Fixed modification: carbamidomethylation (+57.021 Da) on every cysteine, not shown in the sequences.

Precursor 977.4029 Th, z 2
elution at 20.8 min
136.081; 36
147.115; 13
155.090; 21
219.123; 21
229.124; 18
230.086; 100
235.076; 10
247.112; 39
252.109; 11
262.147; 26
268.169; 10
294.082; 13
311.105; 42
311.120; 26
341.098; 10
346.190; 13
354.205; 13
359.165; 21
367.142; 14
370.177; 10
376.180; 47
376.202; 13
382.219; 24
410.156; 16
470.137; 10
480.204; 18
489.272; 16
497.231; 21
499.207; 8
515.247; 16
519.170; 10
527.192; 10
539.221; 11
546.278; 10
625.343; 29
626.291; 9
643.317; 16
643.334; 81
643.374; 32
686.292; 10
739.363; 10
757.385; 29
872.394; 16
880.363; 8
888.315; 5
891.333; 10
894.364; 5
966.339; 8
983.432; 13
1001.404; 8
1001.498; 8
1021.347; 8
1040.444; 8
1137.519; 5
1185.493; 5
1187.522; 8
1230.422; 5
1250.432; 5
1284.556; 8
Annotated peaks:
y1+ +K: 147.115
y2+ +D: 262.147
y3+ +N: 376.180
y4+ +I: 489.272
y5+ +G: 546.278
y6+ +P: 643.334
y7+ +N: 757.385
y8+ +D: 872.394
y10+ +WE: 1187.522
b2+ +YM(ox): 311.105
b4+ +VE: 539.221
y3-NH3+: 359.165
y6-H2O+: 625.343
y6-NH3+: 626.291
y7-H2O+: 739.363
y9-H2O+: 983.432
y11-NH3+: 1284.556
b2-CH4SO+: 247.112
a1+: 136.081
internal-PGI: 268.169
internal-PGIND: 497.231
Proposed peptides:
1. YM(ox)VENNWEDNPGINDK (prob. 0.99)
Elemental formula: C83H120N22O31S
Theoretical neutral mass: 1952.8211 Da
Explained intensity: 47%
Bond coverage: 11 of 15
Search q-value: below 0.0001
Neutral mass: 1952.791 Da
Stretches of unproven order: Y1-M2, V3-E4, W7-E8

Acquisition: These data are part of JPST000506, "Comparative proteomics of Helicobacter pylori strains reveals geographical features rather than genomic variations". Conditions of this sample: organism: Helicobacter pylori. Proteins were cut into peptides with trypsin.